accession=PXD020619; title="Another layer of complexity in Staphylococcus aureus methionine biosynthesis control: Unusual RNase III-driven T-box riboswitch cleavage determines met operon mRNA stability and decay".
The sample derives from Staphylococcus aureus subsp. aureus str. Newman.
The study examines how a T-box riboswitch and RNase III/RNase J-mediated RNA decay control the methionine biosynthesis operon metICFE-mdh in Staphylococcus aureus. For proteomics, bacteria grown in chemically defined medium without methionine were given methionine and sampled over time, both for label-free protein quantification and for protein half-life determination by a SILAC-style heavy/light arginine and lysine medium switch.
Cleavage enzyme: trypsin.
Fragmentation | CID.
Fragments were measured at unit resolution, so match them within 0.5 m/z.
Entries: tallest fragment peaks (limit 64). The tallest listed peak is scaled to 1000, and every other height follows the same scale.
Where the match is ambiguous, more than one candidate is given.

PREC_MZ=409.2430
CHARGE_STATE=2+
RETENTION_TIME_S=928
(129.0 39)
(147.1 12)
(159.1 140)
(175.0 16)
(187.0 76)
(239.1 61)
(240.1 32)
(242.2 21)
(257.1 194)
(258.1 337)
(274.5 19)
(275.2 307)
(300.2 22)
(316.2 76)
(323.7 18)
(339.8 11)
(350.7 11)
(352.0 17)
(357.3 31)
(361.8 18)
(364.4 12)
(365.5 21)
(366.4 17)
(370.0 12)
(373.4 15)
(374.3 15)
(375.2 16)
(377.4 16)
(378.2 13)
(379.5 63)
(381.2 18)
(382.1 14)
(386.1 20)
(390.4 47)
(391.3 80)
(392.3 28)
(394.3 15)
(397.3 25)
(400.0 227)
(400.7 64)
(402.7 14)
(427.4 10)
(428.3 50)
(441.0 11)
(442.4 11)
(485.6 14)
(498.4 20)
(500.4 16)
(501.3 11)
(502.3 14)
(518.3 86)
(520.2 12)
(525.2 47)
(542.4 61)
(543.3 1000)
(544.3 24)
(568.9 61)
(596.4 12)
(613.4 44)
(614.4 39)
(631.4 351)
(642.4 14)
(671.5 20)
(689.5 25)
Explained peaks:
  275.2 y2+ +QK
  518.3 y4+ +KD
  631.4 y5+ +L
  316.2 y5++
  187.0 b2+ +SV
  300.2 b3+ +L
  428.3 b4+ +K
  543.3 b5+ +D
  671.5 b6+ +Q
  129.0 y1-H2O+
  257.1 y2-H2O+
  258.1 y2-NH3+
  613.4 y5-H2O+
  525.2 b5-H2O+
  159.1 a2+
  400.0 precursor-H2O++
  544.3 b5+ M+1
Sequences that fit:
1) SVLKDQK 99%
Calculated monoisotopic mass: 816.4705 Da
Matched intensity: 73%
Bonds covered: 5 of 6
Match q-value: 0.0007
Observed mass: 816.471 Da
Order taken from the database: S1-V2